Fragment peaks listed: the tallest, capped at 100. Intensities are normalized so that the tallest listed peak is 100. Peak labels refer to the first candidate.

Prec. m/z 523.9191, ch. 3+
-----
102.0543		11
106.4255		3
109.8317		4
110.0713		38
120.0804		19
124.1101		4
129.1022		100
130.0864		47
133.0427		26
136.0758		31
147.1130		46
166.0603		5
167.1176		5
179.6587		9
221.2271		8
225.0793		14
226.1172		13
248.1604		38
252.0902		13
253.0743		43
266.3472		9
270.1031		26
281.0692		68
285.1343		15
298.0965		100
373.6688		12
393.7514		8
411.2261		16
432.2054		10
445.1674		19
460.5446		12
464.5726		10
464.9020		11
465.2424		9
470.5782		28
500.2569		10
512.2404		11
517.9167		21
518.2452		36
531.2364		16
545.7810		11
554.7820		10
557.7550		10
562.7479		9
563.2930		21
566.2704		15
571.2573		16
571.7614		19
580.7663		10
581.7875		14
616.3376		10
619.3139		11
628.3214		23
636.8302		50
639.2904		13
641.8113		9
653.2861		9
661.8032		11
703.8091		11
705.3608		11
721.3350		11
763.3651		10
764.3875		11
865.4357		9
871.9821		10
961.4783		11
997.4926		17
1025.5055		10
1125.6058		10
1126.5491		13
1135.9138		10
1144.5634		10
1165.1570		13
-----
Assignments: y(1) (147.1130), y(2) (248.1604), y(3) (411.2261), y(9) (1125.6058), y(9)^2 (563.2930), y(10)^2 (636.8302), y(11)^2 (705.3608), y(11)^3 (470.5782), b(2) (298.0965), b(3) (445.1674), b(10)^2 (661.8032), y(1)-18 (129.1022), y(1)-17 (130.0864), y(9)-17^2 (554.7820), y(10)-17^2 (628.3214), b(9)-18^2 (571.2573), b(9)-17^2 (571.7614), b(10)-17^2 (653.2861), b(11)-17^2 (703.8091), a(1) (133.0427), a(2) (270.1031), prec-18^3 (517.9167), prec-17^3 (518.2452), internal HF (285.1343), imm H (110.0713), imm F (120.0804), imm Y (136.0758)
First choice: C[Carbamidomethyl]HFNGC[Carbamidomethyl]RKVYTK 0.99
Error: +0.9 ppm; Share of listed intensity explained: 58%; Backbone bonds with an ion: 6 of 11; Precursor neutral mass: 1568.735 Da; Residues the ladder does not order: N4-V9

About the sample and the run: Recorded for this sample: run type: standard. Acquired with HCD fragmentation. These are synthetic peptides, not a digest.